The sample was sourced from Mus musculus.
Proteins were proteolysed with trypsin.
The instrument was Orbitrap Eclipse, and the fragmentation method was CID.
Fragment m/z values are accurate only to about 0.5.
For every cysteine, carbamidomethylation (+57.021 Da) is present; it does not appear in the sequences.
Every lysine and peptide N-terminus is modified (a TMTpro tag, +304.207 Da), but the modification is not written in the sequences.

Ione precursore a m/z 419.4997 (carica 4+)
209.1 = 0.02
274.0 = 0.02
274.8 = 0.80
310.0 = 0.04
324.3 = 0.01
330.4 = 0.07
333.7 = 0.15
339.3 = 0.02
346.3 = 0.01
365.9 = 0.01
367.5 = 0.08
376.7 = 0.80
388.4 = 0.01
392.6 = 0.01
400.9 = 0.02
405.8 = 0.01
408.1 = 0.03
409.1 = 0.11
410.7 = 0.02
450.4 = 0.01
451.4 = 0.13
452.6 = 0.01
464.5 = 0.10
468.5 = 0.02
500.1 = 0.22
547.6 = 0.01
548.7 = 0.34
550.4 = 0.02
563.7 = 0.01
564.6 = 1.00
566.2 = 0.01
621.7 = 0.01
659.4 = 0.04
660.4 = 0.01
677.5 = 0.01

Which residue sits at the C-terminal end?
K, lysine.

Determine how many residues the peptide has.
Length: 9 residues.

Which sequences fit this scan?
1. RTEHVAEPK (prob. 95%)

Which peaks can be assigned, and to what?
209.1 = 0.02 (?)
274.0 = 0.02 (?)
274.8 = 0.80 (y2²⁺)
310.0 = 0.04 (b5³⁺)
324.3 = 0.01 (?)
330.4 = 0.07 (?)
333.7 = 0.15 (b6³⁺)
339.3 = 0.02 (?)
346.3 = 0.01 (?)
365.9 = 0.01 (?)
367.5 = 0.08 (?)
376.7 = 0.80 (b7³⁺)
388.4 = 0.01 (?)
392.6 = 0.01 (?)
400.9 = 0.02 (?)
405.8 = 0.01 (?)
408.1 = 0.03 (?)
409.1 = 0.11 (b8³⁺)
410.7 = 0.02 (?)
450.4 = 0.01 (?)
451.4 = 0.13 (y1)
452.6 = 0.01 (y1 M+1)
464.5 = 0.10 (b5²⁺)
468.5 = 0.02 (?)
500.1 = 0.22 (b6²⁺)
547.6 = 0.01 (?)
548.7 = 0.34 (y2 or y7-H2O²⁺)
550.4 = 0.02 (?)
563.7 = 0.01 (?)
564.6 = 1.00 (b7²⁺)
566.2 = 0.01 (?)
621.7 = 0.01 (?)
659.4 = 0.04 (y3-H2O)
660.4 = 0.01 (y3-H2O M+1)
677.5 = 0.01 (?)

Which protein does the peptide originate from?
Protein MGARP (Mgarp, Q8VI64), residues 74 to 82.

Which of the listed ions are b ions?
b5, b6, b7 and b8.

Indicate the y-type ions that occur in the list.
y1 and y2.